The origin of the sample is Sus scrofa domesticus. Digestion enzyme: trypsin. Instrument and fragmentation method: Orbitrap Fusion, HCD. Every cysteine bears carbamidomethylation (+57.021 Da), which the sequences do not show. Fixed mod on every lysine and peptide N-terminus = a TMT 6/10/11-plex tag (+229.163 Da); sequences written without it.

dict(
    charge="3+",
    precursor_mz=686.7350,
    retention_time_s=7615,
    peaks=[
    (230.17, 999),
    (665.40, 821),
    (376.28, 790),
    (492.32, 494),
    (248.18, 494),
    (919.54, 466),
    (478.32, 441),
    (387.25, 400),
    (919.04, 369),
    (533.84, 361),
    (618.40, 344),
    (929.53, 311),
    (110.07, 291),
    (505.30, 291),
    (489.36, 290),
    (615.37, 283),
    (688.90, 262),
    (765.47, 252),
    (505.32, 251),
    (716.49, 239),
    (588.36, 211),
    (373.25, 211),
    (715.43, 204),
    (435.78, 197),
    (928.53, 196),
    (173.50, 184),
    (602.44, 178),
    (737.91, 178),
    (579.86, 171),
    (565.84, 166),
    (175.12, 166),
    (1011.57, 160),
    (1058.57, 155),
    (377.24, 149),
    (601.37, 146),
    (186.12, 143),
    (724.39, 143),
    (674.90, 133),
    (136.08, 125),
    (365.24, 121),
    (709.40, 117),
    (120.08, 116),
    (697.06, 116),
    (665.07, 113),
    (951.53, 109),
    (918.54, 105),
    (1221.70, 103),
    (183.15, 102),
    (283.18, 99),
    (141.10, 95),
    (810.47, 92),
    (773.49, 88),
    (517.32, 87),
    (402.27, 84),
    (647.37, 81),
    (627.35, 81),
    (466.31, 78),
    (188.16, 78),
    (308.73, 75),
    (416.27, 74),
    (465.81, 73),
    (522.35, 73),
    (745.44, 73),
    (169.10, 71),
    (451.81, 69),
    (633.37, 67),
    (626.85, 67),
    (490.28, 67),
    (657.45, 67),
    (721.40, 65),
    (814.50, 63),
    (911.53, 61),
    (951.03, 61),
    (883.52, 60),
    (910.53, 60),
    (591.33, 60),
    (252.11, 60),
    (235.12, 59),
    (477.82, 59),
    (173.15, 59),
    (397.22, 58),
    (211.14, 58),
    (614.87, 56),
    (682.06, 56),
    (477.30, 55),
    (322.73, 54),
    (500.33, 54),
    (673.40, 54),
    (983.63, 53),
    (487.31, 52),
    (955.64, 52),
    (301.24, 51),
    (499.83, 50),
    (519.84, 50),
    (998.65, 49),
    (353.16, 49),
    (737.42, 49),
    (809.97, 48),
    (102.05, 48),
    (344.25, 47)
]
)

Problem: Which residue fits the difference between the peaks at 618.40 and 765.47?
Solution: The interval measures 147.07 and matches phenylalanine (F), residue mass 147.07.

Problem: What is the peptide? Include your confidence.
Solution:
1) GKEPLM[Oxidation]YFIEK [0.99]

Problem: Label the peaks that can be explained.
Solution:
376.28	y1 +K
505.32	y2 +E
618.40	y3 +I
765.47	y4 +F
928.53	y5 +Y
322.73	b2^2+ +GK
773.49	b3 +E
387.25	b3^2+
435.78	b4^2+ +P
983.63	b5 +L
492.32	b5^2+
565.84	b6^2+ +M[Oxidation]
647.37	b7^2+ +Y
487.31	y2-18
601.37	y3-17
910.53	y5-18
1011.57	y6-64
1221.70	y8-64
955.64	a5
665.40	p-64^3+
102.05	immonium E
120.08	immonium F
136.08	immonium Y
230.17	cleaved tag
911.53	y5-18 isotope

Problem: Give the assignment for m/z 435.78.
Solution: At m/z 435.78 the ion is b4^2+, which denotes the first 4 residues (GKEP), charge 2+.

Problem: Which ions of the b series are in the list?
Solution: b2, b3, b4, b5, b6 and b7.

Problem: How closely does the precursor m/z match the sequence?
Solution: Using the theoretical m/z of 686.7353, one obtains an error of -0.4 ppm.

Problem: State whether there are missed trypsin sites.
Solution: The number of missed sites is 1: after K2.